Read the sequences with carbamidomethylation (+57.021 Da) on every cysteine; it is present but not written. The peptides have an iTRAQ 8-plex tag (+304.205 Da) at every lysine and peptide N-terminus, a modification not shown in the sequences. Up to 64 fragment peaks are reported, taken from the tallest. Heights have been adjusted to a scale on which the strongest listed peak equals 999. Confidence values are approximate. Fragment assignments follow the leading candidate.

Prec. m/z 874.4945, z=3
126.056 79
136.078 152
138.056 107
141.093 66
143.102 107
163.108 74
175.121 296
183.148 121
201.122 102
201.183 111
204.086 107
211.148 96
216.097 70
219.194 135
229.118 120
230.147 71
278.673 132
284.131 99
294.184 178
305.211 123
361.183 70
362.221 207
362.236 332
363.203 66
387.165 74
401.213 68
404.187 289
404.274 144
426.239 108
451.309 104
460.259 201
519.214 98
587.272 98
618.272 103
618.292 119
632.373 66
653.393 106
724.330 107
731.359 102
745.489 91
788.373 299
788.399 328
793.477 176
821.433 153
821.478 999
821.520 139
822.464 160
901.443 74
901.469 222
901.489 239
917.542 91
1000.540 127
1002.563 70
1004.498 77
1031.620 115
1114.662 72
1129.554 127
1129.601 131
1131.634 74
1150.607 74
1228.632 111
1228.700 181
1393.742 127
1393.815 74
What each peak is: 175.121 (y1); 404.187 (y3); 519.214 (y4); 618.292 (y5); 731.359 (y6); 788.399 (y7); 901.469 (y8); 1000.540 (y9); 1129.601 (y10); 1228.632 (y11); 362.236 (b1); 653.393 (b4); 821.478 (b6); 1031.620 (b8); 387.165 (y3-NH3); 1114.662 (b9-H2O); 1228.700 (b10-H2O); 201.122 (internal VE-CO); 216.097 (internal TN); 229.118 (internal VE); 363.203 (internal PPPA); 305.211 (whole tag)
Hits:
1. GPPPPAPLTNFVEVIGIVDNDR: 99%
Mods: only the fixed ones
Elemental formula: C112[13C]7H189N30[15N]O35
Precursor mass error: +17.1 ppm
Intensity explained: 46%
Bonds covered: 14 of 21
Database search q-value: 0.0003

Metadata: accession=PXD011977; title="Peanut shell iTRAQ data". The biological material was derived from Arachis hypogaea. The sample: run type: fraction series; material: shell; extract: high-pH reversed-phase peptide fraction; itraq channels: mixed treatment conditions. The digestion used trypsin. Instrument | TripleTOF 5600.